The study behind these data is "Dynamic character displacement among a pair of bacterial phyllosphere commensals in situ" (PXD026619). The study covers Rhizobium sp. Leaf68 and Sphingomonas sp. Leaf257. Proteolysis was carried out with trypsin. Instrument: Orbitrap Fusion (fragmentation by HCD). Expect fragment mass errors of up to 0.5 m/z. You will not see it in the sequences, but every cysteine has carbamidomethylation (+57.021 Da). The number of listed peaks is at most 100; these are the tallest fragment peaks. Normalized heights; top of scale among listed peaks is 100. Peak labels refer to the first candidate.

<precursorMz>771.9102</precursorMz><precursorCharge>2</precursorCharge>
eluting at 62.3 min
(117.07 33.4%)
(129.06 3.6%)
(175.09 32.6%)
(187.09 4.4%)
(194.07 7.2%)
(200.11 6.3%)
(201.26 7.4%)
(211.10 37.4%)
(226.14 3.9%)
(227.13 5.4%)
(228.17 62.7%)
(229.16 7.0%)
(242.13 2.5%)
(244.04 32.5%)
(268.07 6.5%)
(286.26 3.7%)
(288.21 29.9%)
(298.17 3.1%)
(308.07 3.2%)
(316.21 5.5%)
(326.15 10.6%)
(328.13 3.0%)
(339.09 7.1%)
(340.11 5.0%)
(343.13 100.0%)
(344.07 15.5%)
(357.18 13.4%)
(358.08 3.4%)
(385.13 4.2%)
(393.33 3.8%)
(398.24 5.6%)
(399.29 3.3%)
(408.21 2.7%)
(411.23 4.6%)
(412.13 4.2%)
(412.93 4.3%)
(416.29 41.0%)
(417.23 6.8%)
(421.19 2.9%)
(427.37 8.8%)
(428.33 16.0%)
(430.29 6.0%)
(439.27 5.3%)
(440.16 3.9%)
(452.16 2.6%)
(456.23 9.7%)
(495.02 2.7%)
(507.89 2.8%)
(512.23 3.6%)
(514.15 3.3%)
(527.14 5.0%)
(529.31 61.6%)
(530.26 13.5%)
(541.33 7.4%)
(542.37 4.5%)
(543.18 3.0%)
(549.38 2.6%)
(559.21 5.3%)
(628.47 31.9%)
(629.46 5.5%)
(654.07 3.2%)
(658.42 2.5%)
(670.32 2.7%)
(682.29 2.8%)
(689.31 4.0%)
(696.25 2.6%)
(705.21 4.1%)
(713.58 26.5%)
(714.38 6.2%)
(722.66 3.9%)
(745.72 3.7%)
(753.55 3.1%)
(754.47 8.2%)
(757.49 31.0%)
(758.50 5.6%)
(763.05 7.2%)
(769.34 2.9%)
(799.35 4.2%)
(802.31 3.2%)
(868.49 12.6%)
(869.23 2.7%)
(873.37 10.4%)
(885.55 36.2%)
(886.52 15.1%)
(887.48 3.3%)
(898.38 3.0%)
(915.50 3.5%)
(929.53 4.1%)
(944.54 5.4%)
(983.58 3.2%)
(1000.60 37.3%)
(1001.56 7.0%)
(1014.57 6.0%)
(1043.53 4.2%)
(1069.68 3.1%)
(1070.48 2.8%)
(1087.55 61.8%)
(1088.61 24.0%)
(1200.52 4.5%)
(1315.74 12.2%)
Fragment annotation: y1 at 175.09, y2 at 288.21, y3 at 416.29, y4 at 529.31, y5 at 628.47, y6 at 757.49, y7 at 885.55, y8 at 1000.60, y9 at 1087.55, y11 at 1315.74, b2 at 228.17, b3 at 343.13, b4 at 456.23, b8 at 915.50, b9 at 1014.57, y3-H2O at 398.24, y7-NH3 at 868.49, y8-NH3 at 983.58, y9-H2O at 1069.68, y12-H2O^2 at 713.58, b2-NH3 at 211.10, b3-NH3 at 326.15, b4-NH3 at 439.27, b7-NH3 at 769.34, b8-NH3 at 898.38, a2 at 200.11, a4 at 428.33, y3 iso1 at 417.23, y4 iso1 at 530.26, y5 iso1 at 629.46, y6 iso1 at 758.50, y7 iso1 at 886.52, y8 iso1 at 1001.56, y9 iso1 at 1088.61
ID: VQDLSDQEVLQIR (very strong, 99%)
Chemical formula: C65H111N19O24
Calculated mass: 1541.8049 Da
Matched intensity: 68%
Backbone bonds with an ion: 11 of 12
Neutral mass: 1541.806 Da
Residues whose order the peaks leave open: V1-Q2